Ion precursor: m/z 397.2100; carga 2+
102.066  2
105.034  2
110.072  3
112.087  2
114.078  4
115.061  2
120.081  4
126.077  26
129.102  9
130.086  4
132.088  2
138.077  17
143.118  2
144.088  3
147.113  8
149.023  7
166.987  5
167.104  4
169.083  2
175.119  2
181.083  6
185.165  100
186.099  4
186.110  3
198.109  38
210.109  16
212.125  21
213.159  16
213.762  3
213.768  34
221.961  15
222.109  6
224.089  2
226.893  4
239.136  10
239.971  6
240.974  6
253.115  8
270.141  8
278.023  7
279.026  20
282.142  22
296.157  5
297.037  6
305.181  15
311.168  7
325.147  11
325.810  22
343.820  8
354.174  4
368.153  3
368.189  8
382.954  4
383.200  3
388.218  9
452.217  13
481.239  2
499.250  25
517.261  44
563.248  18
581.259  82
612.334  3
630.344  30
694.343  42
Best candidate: VIEM[+15.9949]GTK
Probability: 0.99
Modified residues: oxidation on M4; Molecular formula: C33H60N8O12S; Calculated monoisotopic mass: 792.4051 Da; Error: +0.4 ppm; Intensity explained: 47%; Backbone bonds with an ion: 5 of 6; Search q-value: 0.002; From protein: Phycobiliprotein ApcE (apcE, Q55544); Neutral mass: 792.405 Da
Peaks accounted for:
ion	m/z
y1-H2O	129.102
y1-NH3	130.086
y1	147.113
a2	185.165
b2	213.159
y3	305.181
y4-CH4SO	388.218
y4	452.217
y5-CH4SO	517.261
y5-H2O	563.248
y5	581.259
y6-CH4SO	630.344
y6	694.343

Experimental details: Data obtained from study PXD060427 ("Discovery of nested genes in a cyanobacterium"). The specimen is from Synechocystis sp. PCC 6803. Sample conditions: strain: PCC 6803 wild type; material: cells; genotype: wild type carrying rhamnose-inducible FLAG-tagged protein plasmid; medium: CD medium, high-density cultivation; time: 24 h after rhamnose induction; extract: anti-FLAG co-immunoprecipitation eluate. Proteolysis was carried out with trypsin. Spectra from Q Exactive HF. Where isotope peaks gave a fragment's charge, it was converted to its singly charged m/z.